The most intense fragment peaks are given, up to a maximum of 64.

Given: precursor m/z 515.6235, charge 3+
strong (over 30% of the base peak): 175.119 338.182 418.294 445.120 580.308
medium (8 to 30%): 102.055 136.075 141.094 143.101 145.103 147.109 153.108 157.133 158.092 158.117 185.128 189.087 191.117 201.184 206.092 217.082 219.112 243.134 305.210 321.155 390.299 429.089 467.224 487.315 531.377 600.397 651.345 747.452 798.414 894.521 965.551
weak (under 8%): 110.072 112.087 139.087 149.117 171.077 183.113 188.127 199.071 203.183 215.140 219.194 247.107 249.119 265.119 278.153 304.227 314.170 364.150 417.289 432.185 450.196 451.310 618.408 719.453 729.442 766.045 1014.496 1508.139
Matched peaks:
* 175.119 = y1
* 338.182 = y2
* 467.224 = y3
* 580.308 = y4
* 651.345 = y5
* 798.414 = y6
* 1014.496 = y8
* 418.294 = b1
* 531.377 = b2
* 618.408 = b3
* 747.452 = b4
* 894.521 = b5
* 965.551 = b6
* 158.092 = y1-NH3
* 321.155 = y2-NH3
* 450.196 = y3-NH3
* 600.397 = b3-H2O
* 729.442 = b4-H2O
* 390.299 = a1
* 719.453 = a4
* 157.133 = int(AL-CO)
* 185.128 = int(AL)
* 189.087 = int(SE-CO)
* 191.117 = int(FA-CO)
* 199.071 = int(SE-H2O)
* 215.140 = int(LE-CO)
* 217.082 = int(SE)
* 219.112 = int(FA)
* 243.134 = int(LE)
* 314.170 = int(ALE)
* 364.150 = int(SEF)
* 102.055 = immonium E
* 112.087 = immonium R-NH3
* 136.075 = immonium Y
* 305.210 = whole tag
Matches: {"[iTRAQ8plex]-IISEFALEYR": "confident"}
Precursor error: -4.3 ppm | Cleavages seen: 9 of 9 | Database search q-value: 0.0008 | Residues the ladder does not order: none

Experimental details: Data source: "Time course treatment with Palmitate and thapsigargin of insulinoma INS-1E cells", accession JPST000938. Organism: Rattus rattus. Digestion was done with trypsin. Fragmentation was carried out by HCD, with LTQ Orbitrap Velos as the instrument.